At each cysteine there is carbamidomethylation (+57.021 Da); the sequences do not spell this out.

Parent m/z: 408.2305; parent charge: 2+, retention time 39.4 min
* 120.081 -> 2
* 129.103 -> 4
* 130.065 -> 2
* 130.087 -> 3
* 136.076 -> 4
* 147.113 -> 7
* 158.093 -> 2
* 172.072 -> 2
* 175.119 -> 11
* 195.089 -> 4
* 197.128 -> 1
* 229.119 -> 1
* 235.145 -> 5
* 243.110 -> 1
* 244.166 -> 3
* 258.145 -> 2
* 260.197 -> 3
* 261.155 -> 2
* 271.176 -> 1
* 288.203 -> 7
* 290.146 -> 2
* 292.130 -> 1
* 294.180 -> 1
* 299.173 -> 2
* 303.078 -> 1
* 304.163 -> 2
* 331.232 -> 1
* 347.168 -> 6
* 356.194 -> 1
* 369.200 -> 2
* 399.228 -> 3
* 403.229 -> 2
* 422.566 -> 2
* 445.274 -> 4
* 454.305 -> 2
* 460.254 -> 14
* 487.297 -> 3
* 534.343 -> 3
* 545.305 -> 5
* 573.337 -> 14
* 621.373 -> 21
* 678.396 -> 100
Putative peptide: HGSFLVR
Estimated confidence: toss-up, 60%
Close rivals: nothing close
Neutral mass: 814.446 Da
Fragment assignments: 120.081 -> imm(F), 158.093 -> y(1)-17, 175.119 -> y(1), 195.089 -> b(2), 292.130 -> internal GSF, 399.228 -> p-18^2, 534.343 -> y(4), 621.373 -> y(5), 678.396 -> y(6)

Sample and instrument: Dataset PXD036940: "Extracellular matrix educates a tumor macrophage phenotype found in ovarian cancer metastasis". Origin (species): Homo sapiens. Conditions of this sample: clinical group: ovarian cancer metastasis; extract: ECM enrichment, urea solubilization, trypsin digest. The protease here was trypsin. Measurements were performed with Q Exactive as the instrument.